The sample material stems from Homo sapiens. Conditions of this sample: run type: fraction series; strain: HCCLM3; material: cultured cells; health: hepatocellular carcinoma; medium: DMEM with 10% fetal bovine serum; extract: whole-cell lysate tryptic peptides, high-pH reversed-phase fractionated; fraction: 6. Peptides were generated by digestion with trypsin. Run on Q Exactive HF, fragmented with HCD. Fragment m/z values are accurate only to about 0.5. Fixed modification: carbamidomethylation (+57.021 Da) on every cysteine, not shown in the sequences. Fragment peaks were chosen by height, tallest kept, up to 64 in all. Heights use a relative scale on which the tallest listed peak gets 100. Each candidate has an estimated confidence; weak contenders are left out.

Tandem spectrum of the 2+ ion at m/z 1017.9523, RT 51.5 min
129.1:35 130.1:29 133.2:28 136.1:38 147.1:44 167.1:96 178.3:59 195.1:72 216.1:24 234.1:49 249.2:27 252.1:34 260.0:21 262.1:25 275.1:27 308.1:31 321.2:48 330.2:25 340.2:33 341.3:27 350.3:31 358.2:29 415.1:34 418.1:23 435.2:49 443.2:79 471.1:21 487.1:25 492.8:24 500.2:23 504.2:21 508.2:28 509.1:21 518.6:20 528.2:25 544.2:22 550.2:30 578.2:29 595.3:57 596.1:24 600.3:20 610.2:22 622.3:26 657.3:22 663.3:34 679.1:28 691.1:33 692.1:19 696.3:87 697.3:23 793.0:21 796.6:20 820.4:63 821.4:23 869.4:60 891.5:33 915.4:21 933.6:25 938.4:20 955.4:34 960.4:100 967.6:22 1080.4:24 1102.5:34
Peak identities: 696.3: y6 | 443.2: a4 | 820.4: b7 | 595.3: y5 | 435.2: y4 | 234.1: y2 | 321.2: y3 | 147.1: y1 | 136.1: Imm-Y | 129.1: y1-H2O | 1102.5: y9 | 955.4: y8 | 663.3: a6 | 578.2: y5-NH3 | 249.2: a2 | 933.6: b8 | 528.2: b5 | 596.1: y5 13C | 216.1: y2-H2O | 500.2: a5 | 418.1: y4-NH3 | 697.3: y6 13C | 821.4: b7 13C | 915.4: b8-H2O | 938.4: y8-NH3
Likeliest peptide: LYGHGYEIFCVTCNSSK
Posterior probability: 0.99
Not ruled out: none found
Mods: only the fixed ones
Formula: C89H131N23O28S2
Error: -3.7 ppm
Bond coverage: 10 of 16
From protein: Elongator complex protein 2 (ELP2, Q6IA86)
Organism: Homo sapiens